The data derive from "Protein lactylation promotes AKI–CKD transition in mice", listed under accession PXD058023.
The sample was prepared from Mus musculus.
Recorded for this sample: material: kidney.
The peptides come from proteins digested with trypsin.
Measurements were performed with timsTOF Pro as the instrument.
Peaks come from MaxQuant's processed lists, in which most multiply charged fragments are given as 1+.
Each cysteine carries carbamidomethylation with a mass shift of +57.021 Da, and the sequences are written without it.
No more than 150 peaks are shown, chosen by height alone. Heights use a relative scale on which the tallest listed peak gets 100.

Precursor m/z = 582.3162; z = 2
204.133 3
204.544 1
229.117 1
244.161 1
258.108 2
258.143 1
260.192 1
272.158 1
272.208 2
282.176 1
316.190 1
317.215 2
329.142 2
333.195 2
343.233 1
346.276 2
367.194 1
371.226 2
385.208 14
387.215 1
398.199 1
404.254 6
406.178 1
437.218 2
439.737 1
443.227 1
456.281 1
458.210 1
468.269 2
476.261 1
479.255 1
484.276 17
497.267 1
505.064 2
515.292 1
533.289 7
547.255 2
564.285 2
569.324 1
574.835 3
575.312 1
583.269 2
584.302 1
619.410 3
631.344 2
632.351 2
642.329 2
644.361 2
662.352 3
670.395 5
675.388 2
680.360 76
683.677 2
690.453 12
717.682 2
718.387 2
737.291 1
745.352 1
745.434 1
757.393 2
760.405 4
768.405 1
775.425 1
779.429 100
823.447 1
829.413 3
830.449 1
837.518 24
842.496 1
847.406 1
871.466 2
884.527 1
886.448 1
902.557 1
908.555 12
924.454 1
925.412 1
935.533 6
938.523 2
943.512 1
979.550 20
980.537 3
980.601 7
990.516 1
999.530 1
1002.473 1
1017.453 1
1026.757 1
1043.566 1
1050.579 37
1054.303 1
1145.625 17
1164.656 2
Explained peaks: y2 204.133, y3 317.215, y4 404.254, y5 533.289, y6 680.360, y7 779.429, b3 385.208, b4 484.276, b5 631.344, b7 847.406, y5-H2O^2+ 258.143, y6-H2O 662.352, b3-H2O 367.194, b7-H2O 829.413, a4 456.281
ID: AAK[+114.0317]VFESIGK (90%)
Modifications: glutarylation on K3; Elemental formula: C53H86N12O17; Share of listed intensity explained: 49%; Precursor neutral mass: 1162.618 Da; Residues the ladder does not order: A1-K3, G9-K10